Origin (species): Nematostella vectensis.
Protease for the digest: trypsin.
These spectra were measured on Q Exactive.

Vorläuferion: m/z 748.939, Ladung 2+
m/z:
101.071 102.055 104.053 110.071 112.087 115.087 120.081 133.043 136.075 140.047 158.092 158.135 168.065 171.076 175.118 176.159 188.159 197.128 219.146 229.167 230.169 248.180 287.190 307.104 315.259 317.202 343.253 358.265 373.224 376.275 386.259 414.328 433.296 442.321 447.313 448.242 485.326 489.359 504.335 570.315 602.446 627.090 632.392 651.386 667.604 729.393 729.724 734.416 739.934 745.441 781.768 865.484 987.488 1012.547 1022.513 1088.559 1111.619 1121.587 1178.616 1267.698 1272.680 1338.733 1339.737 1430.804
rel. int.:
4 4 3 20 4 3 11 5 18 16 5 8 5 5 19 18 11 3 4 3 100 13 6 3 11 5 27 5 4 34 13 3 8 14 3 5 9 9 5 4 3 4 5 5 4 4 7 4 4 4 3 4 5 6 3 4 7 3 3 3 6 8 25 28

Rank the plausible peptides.
* (+229.16)-GVVFDVSTSK(+229.16) (firm, 99%)

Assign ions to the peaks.
376.275 is y(1), 651.386 is y(4), 865.484 is y(6), 1012.547 is y(7), 1111.619 is y(8), 287.190 is b(1), 386.259 is b(2), 485.326 is b(3), 632.392 is b(4), 1121.587 is b(9), 358.265 is a(2), 739.934 is precursor-H2O 2+, 120.081 is immonium F, 230.169 is cleaved tag